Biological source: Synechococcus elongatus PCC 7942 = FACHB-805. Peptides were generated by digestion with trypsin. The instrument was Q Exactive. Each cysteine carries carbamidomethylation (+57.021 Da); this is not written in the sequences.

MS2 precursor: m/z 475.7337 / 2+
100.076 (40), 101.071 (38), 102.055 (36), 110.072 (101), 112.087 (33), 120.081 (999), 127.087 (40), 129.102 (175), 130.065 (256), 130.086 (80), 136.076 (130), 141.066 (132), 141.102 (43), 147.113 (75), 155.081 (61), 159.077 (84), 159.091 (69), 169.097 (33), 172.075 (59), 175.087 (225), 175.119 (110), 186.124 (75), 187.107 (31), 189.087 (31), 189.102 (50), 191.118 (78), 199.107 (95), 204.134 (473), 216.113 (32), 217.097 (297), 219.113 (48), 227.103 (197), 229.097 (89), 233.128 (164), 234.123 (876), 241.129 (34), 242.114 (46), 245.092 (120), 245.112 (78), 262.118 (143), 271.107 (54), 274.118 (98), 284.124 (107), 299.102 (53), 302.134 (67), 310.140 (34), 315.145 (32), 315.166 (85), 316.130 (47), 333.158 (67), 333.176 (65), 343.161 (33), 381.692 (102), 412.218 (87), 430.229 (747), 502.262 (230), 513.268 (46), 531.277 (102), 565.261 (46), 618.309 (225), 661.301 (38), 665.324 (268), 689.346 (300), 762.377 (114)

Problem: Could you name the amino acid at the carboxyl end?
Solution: K = lysine.

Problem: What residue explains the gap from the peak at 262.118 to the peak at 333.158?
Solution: Here the gap is 71.040, a match for alanine (A) with its residue mass of 71.037.

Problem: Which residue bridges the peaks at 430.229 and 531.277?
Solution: The interval measures 101.048 and matches threonine (T), residue mass 101.048.

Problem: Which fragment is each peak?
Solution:
  147.113 y1+ +K
  204.134 y2+ +G
  333.176 y3+ +E
  430.229 y4+ +P
  531.277 y5+ +T
  618.309 y6+ +S
  689.346 y7+ +A
  262.118 b2+ +NF
  333.158 b3+ +A
  129.102 y1-H2O+
  130.086 y1-NH3+
  186.124 y2-H2O+
  187.107 y2-NH3+
  315.166 y3-H2O+
  412.218 y4-H2O+
  513.268 y5-H2O+
  245.092 b2-NH3+
  315.145 b3-H2O+
  316.130 b3-NH3+
  234.123 a2+
  141.066 internal-AS-H2O
  159.077 internal-AS
  189.087 internal-ST
  191.118 internal-FA-CO
  199.107 internal-TP
  219.113 internal-FA
  227.103 internal-PE
  284.124 internal-PEG
  102.055 E immonium
  120.081 F immonium

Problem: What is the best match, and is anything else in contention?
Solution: NFASTPEGK 99%

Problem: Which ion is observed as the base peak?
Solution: m/z 120.081, ion F immonium, the immonium ion of phenylalanine.